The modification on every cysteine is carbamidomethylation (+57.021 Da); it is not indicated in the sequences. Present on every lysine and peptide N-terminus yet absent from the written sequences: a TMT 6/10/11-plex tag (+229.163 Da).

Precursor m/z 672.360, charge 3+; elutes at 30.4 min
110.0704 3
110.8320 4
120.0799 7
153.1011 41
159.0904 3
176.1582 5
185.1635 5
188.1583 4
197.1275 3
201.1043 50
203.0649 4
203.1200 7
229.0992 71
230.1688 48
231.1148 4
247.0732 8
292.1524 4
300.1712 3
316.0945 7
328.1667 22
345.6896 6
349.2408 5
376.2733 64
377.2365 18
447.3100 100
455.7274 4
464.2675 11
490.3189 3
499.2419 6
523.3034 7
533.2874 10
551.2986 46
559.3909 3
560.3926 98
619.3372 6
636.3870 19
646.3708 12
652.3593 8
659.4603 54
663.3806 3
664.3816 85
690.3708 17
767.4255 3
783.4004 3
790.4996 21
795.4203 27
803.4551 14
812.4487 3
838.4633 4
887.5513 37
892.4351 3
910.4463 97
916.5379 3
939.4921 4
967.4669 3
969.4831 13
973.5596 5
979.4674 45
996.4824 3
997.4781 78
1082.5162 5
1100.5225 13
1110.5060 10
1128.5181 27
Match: FSSLMDSMPMVLAK (high)
Calculated monoisotopic mass: 2014.0707 Da | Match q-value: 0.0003 | Stretches of unproven order: none
Ions assigned:
m/z 376.27: y1
m/z 447.31: y2
m/z 560.39: y3
m/z 659.46: y4
m/z 790.50: y5
m/z 887.55: y6
m/z 377.24: b1
m/z 464.27: b2
m/z 551.30: b3
m/z 664.38: b4
m/z 795.42: b5
m/z 910.45: b6
m/z 997.48: b7
m/z 1128.52: b8
m/z 533.29: b3-18
m/z 646.37: b4-18
m/z 892.44: b6-18
m/z 979.47: b7-18
m/z 1110.51: b8-18
m/z 349.24: a1
m/z 523.30: a3
m/z 636.39: a4
m/z 767.43: a5
m/z 969.48: a7
m/z 1100.52: a8
m/z 201.10: int(MP-28)
m/z 203.06: int(DS)
m/z 203.12: int(MV-28)
m/z 229.10: int(MP)
m/z 231.11: int(MV)
m/z 247.07: int(MD)
m/z 328.17: int(PMV)
m/z 120.08: imm. F
m/z 230.17: tag ion

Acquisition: Digestion protease: trypsin. Ion dissociation was performed by HCD.